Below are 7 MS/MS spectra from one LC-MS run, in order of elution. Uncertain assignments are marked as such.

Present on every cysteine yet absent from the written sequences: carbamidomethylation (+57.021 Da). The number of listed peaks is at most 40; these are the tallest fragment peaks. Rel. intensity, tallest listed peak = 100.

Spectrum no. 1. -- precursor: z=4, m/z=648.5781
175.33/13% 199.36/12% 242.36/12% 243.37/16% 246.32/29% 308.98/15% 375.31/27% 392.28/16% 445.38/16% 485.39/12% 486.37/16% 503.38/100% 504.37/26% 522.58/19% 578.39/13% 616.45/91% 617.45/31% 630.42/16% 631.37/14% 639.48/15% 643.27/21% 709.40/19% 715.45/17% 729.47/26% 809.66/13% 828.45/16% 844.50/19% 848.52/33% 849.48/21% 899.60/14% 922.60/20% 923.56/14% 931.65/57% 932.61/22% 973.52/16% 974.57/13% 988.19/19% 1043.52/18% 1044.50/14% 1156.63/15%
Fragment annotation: y1 (175.33), y2 (246.32), y3 (375.31), y4 (503.38), y5 (616.45), y5(2+) (308.98), y6 (729.47), y7 (844.50), y8 (973.52), b6 (715.45), b7 (828.45), b9 (1043.52), b9(2+) (522.58), b10 (1156.63), b11(2+) (643.27), b16(2+) (931.65), y4-NH3 (486.37), y12-H2O(2+) (709.40), y4 iso1 (504.37), y5 iso1 (617.45), y8 iso1 (974.57), b9 iso1 (1044.50)
Hits:
#1 KKLETDISQIQ(deam)GEM(ox)EDIIQEAR	unlikely
#2 KKLETDISQIQGEM(ox)EDIIQEAR via the M+1 peak	unlikely
#3 KKLETDISQ(deam)IQGEM(ox)EDIIQEAR	unlikely
Species: Homo sapiens

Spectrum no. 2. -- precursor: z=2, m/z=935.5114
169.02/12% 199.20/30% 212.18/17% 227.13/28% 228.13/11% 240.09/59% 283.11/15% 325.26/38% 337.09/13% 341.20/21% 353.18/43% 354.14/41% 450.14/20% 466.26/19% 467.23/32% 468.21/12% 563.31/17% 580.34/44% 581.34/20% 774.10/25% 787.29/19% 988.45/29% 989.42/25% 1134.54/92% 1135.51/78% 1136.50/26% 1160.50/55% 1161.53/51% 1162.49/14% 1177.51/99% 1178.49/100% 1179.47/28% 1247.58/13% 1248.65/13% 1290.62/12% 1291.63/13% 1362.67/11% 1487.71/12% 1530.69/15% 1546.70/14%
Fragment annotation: y10 (1177.51), y11 (1290.62), b2 (227.13), b3 (341.20), b6 (580.34), y8-H2O(2+) (467.23), y10-NH3 (1160.50), b6-NH3 (563.31), a2 (199.20), b6 iso1 (581.34), y10-NH3 iso1 (1161.53)
Hits:
#1 ILNPAAIPEGQ(deam)FIDSRK	unlikely
#2 ILNPAAIPEGQFIDSR(cit)K	unlikely

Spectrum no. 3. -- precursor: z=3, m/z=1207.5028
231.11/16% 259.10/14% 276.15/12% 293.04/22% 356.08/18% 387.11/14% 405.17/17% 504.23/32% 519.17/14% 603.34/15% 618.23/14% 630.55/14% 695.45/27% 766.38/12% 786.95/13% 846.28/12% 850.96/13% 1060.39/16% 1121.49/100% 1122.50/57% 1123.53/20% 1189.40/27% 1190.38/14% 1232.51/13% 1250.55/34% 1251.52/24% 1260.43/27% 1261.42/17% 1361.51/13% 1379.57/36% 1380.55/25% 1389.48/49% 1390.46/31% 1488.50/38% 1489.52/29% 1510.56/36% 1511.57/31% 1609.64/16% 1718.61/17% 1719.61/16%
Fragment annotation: y2 (276.15), y3 (405.17), y4 (504.23), y5 (603.34), y6 (766.38), y9 (1121.49), y10 (1250.55), y11 (1379.57), y12 (1510.56), y13 (1609.64), b8 (1060.39), b9 (1189.40), b10 (1260.43), b11 (1389.48), b11(2+) (695.45), b12 (1488.50), b14 (1718.61), y3-H2O (387.11), y10-H2O (1232.51), b14-H2O(2+) (850.96), a2 (231.11), b2 or y2-NH3 (259.10), a11 or y11-H2O (1361.51), y9 iso1 (1122.50), b9 iso1 (1190.38), y10 iso1 (1251.52), b10 iso1 (1261.42), y11 iso1 (1380.55), b11 iso1 (1390.46), b12 iso1 (1489.52), y12 iso1 (1511.57), b14 iso1 (1719.61)
Hits:
#1 EEEREEEEEAEVTEYEVMEEPEEYVVEEK via the M+1 peak	likely

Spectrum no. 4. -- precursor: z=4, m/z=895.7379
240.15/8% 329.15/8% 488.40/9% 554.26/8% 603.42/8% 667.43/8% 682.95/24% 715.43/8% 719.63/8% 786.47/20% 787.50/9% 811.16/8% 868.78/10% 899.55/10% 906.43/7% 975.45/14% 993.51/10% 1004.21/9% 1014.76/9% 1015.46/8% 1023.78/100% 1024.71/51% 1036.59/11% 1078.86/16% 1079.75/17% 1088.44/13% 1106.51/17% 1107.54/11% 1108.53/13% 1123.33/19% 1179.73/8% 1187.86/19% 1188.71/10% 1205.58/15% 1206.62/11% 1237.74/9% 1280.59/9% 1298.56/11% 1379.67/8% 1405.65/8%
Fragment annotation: y6 (715.43), y7 (786.47), y8 (899.55), y9 (1036.59), y11 (1280.59), y12 (1379.67), y14(2+) (811.16), y18(2+) (1023.78), y18(3+) (682.95), y20(2+) (1123.33), y21(2+) (1187.86), y27(3+) (1004.21), b4 (329.15), b10 (906.43), b11 (993.51), b12 (1106.51), b12(2+) (554.26), b13(2+) (603.42), b15 (1405.65), y18-H2O(2+) (1014.76), b3-H2O (240.15), y4 or b11-H2O(2+) (488.40), b11-H2O or y17(2+) (975.45), b13 or b24-H2O(2+) (1205.58), y7 iso1 (787.50), b12 iso1 (1107.54)
Hits:
#1 GSLAAVAHAQSLVEAQPNVDKLVEDHLAVQSLIR via the M+1 peak	likely
#2 GSLAAVAHAQSLVEAQPN(deam)VDKLVEDHLAVQSLIR	unlikely

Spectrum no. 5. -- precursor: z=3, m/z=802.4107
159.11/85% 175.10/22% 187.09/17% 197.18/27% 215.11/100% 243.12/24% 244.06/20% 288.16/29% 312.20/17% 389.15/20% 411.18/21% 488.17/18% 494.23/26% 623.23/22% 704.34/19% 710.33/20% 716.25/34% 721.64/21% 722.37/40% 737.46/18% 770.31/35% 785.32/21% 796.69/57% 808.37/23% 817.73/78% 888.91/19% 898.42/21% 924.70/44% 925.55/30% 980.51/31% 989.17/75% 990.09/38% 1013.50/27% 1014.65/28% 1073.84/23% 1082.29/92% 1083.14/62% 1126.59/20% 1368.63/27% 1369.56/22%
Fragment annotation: y4 (494.23), y5 (623.23), y5(2+) (312.20), y6 (770.31), y7 (898.42), y8 (1013.50), y9 (1126.59), y11 (1368.63), y13(2+) (817.73), y15(2+) (924.70), y16(2+) (989.17), y17(2+) (1082.29), y17(3+) (721.64), b2 (243.12), y13-H2O(2+) (808.37), b3-H2O (411.18), a2 (215.11), precursor-H2O(3+) (796.69), imm. W (159.11), y11 iso1 (1369.56)
Hits:
#1 ELWETLHQLEIDKFEFGE(me)K	likely
#2 ELWETLHQLEIDKFEFGEK(me)	unlikely
Species: Homo sapiens

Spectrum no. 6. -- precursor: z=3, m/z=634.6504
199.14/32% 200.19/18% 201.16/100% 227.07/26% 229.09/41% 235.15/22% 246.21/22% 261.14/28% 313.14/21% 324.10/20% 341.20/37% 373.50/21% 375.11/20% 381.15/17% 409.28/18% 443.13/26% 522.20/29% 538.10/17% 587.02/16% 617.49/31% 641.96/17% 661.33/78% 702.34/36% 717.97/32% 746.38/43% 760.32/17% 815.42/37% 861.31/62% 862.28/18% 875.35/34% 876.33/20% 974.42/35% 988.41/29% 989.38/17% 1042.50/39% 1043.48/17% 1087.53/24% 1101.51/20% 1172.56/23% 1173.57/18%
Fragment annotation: no assignments
Hits: none found

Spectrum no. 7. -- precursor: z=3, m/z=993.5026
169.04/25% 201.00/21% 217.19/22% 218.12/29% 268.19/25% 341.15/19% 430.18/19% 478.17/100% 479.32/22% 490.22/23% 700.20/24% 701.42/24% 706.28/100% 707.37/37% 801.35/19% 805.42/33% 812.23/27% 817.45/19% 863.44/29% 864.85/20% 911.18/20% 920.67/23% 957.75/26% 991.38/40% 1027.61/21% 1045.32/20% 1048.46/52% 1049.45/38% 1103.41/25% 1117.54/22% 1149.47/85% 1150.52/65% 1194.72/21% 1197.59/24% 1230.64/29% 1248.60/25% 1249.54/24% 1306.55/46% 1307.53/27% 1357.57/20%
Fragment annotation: y2 (218.12), y4 (478.17), y6 (706.28), y7 (805.42), y9 (991.38), y10 (1048.46), y11 (1149.47), y12 (1248.60), y21(2+) (1117.54), b12 (1306.55), y2-NH3 (201.00), y12-H2O (1230.64), b10-NH3 (1103.41), y4 iso1 (479.32), y6 iso1 (707.37), y10 iso1 (1049.45), y11 iso1 (1150.52), y12 iso1 (1249.54), b12 iso1 (1307.53)
Hits:
#1 IMEGPAFNFLDAPAVR(cit)VTGADVPMPYAK	probable
Mods: citrullination on R16 | Backbone bonds with an ion: 10 of 27 | Species: Homo sapiens | Residues the ladder does not order: I1-F7, N8-A12, P13-R16, A20-D21, P23-M24, P25-Y26, A27-K28

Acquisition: The analysed material came from Homo sapiens. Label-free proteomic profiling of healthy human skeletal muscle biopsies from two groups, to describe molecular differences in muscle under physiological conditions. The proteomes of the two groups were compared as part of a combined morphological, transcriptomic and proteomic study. Experimental condition: material: skeletal muscle biopsy; clinical group: healthy (no neuromuscular disorder); extract: whole tissue protein lysate, tryptic digest. Protease: trypsin. The fragmentation method was HCD, and the measurements were made on Orbitrap Fusion Lumos. Fragment masses are of low resolution, good to about 0.5 m/z.